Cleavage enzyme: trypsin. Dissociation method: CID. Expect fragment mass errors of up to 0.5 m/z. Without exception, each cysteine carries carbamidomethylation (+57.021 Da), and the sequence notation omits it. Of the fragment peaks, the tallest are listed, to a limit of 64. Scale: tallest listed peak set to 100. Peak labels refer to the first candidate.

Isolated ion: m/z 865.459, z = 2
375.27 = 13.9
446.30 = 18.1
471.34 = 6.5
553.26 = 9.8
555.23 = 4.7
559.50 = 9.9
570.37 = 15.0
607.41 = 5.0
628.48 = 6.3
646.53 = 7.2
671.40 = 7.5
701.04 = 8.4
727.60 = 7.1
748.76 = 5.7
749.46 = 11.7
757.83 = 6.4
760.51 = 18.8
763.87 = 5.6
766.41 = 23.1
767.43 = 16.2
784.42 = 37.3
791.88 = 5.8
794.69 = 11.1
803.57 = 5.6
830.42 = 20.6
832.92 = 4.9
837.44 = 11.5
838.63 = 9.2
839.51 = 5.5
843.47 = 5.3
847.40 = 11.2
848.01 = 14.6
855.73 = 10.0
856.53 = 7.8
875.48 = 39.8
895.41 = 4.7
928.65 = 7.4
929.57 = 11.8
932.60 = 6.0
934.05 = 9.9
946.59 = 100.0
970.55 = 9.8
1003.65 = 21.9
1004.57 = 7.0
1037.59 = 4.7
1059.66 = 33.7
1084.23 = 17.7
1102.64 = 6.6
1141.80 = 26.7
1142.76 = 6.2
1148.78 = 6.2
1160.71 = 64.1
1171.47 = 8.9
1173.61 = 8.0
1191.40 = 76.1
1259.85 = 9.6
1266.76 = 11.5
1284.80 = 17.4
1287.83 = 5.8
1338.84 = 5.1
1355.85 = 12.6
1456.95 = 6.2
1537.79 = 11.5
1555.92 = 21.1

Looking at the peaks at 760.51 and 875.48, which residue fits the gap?
The spacing comes out at 114.97. That corresponds to aspartate (D), residue mass 115.03.

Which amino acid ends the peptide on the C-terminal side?
Arginine (R)

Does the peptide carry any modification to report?
None to report.

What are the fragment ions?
{"y3": 375.27, "y4": 446.30, "b5": 471.34, "b6-NH3": 553.26, "y5": 559.50, "b6": 570.37, "y6-H2O": 628.48, "y6": 646.53, "b7": 671.40, "y7": 760.51, "b8-H2O": 766.41, "b8": 784.42, "b9-H2O": 837.44, "y8": 875.48, "y9-H2O": 928.65, "y9-NH3": 929.57, "y9": 946.59, "b10": 970.55, "y10": 1059.66, "y11": 1160.71, "y12": 1259.85, "b13-H2O": 1266.76, "b13": 1284.80, "b14-NH3": 1338.84, "b14": 1355.85, "b15": 1456.95, "b16-H2O": 1537.79, "b16": 1555.92}

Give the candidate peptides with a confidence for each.
ANVDAVTLADNSLATVR
ID confidence: confident

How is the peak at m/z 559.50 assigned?
Ion: y5. m/z: 559.50. Corresponds to the last 5 residues (LATVR), charge 1+.

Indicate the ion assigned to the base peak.
m/z 946.59, ion y9, the last 9 residues (ADNSLATVR), charge 1+.

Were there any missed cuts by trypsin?
There are none.

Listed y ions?
y3, y4, y5, y6, y7, y8, y9, y10, y11 and y12.